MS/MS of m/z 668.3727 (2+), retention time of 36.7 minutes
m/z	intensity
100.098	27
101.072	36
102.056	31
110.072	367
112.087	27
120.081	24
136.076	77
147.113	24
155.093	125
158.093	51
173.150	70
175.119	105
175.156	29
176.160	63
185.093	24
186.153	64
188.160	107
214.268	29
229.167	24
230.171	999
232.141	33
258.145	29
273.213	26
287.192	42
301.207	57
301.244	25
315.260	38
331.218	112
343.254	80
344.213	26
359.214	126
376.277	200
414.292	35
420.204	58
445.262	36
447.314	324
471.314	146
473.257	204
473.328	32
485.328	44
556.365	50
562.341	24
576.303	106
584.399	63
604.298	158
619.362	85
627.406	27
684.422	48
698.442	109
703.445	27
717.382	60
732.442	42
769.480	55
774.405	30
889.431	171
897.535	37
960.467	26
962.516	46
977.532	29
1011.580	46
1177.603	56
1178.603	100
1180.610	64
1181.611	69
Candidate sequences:
#1 [+229.1629]-ENMLGDAK[+229.1629] | 0.99
Mods: a TMT 6/10/11-plex tag on the N-terminus and a TMT 6/10/11-plex tag on K8
Calculated mass: 1334.7270 Da
Mass error: +2.9 ppm
Backbone bonds with an ion: 7 of 7
Protein: Protein kinase C theta type (Prkcq, Q02111)
Species: Mus musculus
Residues whose order the peaks leave open: none
Peak assignments: 102.056 [immonium E]; 230.171 [tag ion]; 331.218 [a1]; 359.214 [b1]; 376.277 [y1]; 445.262 [a2]; 447.314 [y2]; 473.257 [b2]; 562.341 [y3]; 576.303 [a3]; 604.298 [b3]; 619.362 [y4]; 717.382 [b4]; 732.442 [y5]; 774.405 [b5]; 889.431 [b6]; 960.467 [b7]; 977.532 [y7]

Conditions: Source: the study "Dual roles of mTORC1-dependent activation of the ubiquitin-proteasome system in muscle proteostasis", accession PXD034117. Source organism: Mus musculus. Conditions of this sample: material: skeletal muscle. Digestion: trypsin. For these measurements the instrument was Q Exactive HF.